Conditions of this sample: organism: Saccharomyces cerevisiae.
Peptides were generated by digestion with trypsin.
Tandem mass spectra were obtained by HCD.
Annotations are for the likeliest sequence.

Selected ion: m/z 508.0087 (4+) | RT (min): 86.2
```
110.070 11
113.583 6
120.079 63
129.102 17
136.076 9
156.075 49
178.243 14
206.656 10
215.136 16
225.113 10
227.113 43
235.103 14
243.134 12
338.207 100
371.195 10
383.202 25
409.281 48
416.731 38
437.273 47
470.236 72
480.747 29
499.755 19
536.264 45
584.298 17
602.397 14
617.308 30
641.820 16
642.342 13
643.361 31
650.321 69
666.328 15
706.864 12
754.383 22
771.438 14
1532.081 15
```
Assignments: 156.08: y1 +H | 227.11: y2 +A | 383.20: y4 +GV | 470.24: y5 +S | 617.31: y6 +F | 536.26: b9²⁺ | 650.32: b11²⁺ +LD | 706.86: b12²⁺ +L | 584.30: b10-NH3²⁺ | 110.07: Imm-H | 120.08: Imm-F | 136.08: Imm-Y
Peptide call: LKDNHATYQLDLFSGVAH
Confidence in the match: high
Precursor error: -0.4 ppm
Matched intensity: 46%
Bond coverage: 7 of 17
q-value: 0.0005
Peptide ends: one end was not made by the enzyme
Residues the ladder does not order: L1-Q9, L10-D11, G15-V16